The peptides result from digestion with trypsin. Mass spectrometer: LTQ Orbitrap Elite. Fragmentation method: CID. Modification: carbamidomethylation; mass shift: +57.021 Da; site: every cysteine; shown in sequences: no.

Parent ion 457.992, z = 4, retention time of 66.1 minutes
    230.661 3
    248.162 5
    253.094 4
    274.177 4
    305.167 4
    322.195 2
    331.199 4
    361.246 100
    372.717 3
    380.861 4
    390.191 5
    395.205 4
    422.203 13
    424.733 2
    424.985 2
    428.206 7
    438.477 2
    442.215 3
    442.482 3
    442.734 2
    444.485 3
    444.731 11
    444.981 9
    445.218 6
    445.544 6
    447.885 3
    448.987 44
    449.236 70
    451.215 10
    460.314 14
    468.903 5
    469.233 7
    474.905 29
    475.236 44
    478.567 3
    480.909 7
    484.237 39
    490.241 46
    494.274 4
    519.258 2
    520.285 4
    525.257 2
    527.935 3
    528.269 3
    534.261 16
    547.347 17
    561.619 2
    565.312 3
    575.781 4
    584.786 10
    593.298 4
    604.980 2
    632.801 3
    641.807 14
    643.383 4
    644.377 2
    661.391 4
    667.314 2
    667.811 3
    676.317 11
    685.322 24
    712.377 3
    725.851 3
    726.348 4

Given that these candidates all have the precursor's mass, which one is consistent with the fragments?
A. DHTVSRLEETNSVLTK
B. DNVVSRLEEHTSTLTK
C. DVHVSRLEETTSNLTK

Best fit: A
Count the b and y ions that match: 18 for A, 6 for B and 5 for C.

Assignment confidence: 99%
Annotated peaks: 230.661 -> y4^2, 248.162 -> y2, 253.094 -> b2, 274.177 -> y5^2, 322.195 -> y6-H2O^2, 331.199 -> y6^2, 361.246 -> y3, 372.717 -> y7-H2O^2, 390.191 -> b10^3, 428.206 -> b11^3, 460.314 -> y4, 490.241 -> b13^3, 525.257 -> b9-H2O^2, 527.935 -> b14^3, 528.269 -> b14^3 isotope, 534.261 -> b9^2, 547.347 -> y5, 561.619 -> b15^3, 575.781 -> b10-H2O^2, 584.786 -> b10^2, 632.801 -> b11-H2O^2, 641.807 -> b11^2, 643.383 -> y6-H2O, 661.391 -> y6, 676.317 -> b12-H2O^2, 685.322 -> b12^2, 725.851 -> b13-H2O^2, 726.348 -> b13-NH3^2